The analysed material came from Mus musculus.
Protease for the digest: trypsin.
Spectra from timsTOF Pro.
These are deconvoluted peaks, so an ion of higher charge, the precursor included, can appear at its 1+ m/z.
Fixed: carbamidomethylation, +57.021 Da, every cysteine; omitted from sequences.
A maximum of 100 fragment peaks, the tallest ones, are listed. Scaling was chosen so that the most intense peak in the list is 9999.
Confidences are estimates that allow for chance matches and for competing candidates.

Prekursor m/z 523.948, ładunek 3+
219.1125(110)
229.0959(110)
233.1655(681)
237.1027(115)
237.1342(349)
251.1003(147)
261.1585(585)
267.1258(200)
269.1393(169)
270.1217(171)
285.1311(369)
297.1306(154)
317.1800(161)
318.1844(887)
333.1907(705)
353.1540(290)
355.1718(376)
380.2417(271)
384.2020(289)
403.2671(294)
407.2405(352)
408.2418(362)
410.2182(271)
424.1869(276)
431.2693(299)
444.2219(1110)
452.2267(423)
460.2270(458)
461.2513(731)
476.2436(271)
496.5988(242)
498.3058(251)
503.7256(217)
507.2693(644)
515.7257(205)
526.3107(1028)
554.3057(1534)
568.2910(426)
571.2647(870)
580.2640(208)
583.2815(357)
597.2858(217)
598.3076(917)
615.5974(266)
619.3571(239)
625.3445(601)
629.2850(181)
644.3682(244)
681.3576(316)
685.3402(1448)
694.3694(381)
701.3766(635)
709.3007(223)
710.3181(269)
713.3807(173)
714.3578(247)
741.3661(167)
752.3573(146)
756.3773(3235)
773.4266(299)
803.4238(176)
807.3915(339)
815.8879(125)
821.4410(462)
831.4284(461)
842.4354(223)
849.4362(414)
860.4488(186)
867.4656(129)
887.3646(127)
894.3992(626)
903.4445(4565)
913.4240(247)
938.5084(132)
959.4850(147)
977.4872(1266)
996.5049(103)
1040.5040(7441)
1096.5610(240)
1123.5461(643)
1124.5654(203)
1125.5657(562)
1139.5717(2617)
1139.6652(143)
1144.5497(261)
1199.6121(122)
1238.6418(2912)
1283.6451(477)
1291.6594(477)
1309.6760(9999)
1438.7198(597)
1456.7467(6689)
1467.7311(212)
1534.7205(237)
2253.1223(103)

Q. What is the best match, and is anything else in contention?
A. LFAVVHFASHQWK
Posterior probability: 99%

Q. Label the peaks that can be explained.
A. {"219.1125": "int. FA", "233.1655": "a2", "237.1342": "int. VH", "261.1585": "b2", "333.1907": "y2", "353.1540": "int. SHQ", "384.2020": "int. VHF", "403.2671": "a4", "407.2405": "int. AVVH", "431.2693": "b4", "444.2219": "y3-NH3", "452.2267": "y7++", "461.2513": "y3", "598.3076": "y4", "685.3402": "y5", "756.3773": "y6", "903.4445": "y7", "1040.5040": "y8", "1139.5717": "y9", "1238.6418": "y10", "1291.6594": "y11-H2O", "1309.6760": "y11", "1456.7467": "y12"}